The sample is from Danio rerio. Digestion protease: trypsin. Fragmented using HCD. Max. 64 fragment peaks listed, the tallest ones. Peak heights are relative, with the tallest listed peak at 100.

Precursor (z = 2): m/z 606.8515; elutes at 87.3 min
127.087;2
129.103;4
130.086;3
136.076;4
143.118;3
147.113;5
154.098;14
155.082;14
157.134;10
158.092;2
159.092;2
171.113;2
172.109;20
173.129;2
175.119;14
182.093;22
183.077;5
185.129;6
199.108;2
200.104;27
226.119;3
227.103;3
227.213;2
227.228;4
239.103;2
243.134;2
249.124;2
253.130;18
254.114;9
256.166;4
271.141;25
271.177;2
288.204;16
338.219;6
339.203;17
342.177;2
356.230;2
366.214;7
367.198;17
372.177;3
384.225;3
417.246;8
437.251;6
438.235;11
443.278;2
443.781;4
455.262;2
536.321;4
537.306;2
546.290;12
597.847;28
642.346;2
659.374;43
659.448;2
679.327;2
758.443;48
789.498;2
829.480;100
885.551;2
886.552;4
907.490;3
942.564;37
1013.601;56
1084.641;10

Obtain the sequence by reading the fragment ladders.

The precursor m/z of 606.8515 at charge 2+ translates to a neutral mass of 1211.688 Da.

Stepping through the y ions from the C-terminus, beginning from water plus a proton (19.018):
y1 175.119: +156.101 = R
y2 288.204: +113.085 = L/I
y3 417.246: +129.042 = E
y4 546.290: +129.044 = E
y5 659.374: +113.084 = L/I
y6 758.443: +99.069 = V
y7 829.480: +71.037 = A
y8 942.564: +113.084 = L/I
y9 1013.601: +71.037 = A
y10 1084.641: +71.040 = A
Intact peptide (MH+) less the final y ion: 128.05 = Q

b ions, from the N-terminus, starting at a proton (1.007):
b2 200.104: +199.097 = a gap that fits A + Q (order open)
b3 271.141: +71.037 = A
b4 384.225: +113.084 = L/I
b5 455.262: +71.037 = A

Result: QAAIAVLEELR, 1211.687 Da (calculated). The steps do not tell L from I, so the letters chosen there are not shown by the ladders.

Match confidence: high, 99%
Peak labels: 175.119 = y_1; 288.204 = y_2; 417.246 = y_3; 546.290 = y_4; 659.374 = y_5; 758.443 = y_6; 829.480 = y_7; 942.564 = y_8; 1013.601 = y_9; 1084.641 = y_10; 200.104 = b_2; 271.141 = b_3; 384.225 = b_4; 455.262 = b_5; 158.092 = y_1-NH3; 271.177 = y_2-NH3; 642.346 = y_5-NH3; 182.093 = b_2-H2O; 183.077 = b_2-NH3; 253.130 = b_3-H2O; 254.114 = b_3-NH3; 366.214 = b_4-H2O; 367.198 = b_4-NH3; 437.251 = b_5-H2O; 438.235 = b_5-NH3; 536.321 = b_6-H2O; 537.306 = b_6-NH3; 907.490 = b_9-H2O; 172.109 = a_2; 356.230 = a_4; 597.847 = parent-H2O²⁺; 143.118 = int AV-CO; 157.134 = int AI-CO; 171.113 = int AV; 185.129 = int AI; 243.134 = int LE; 256.166 = int AAI; 372.177 = int LEE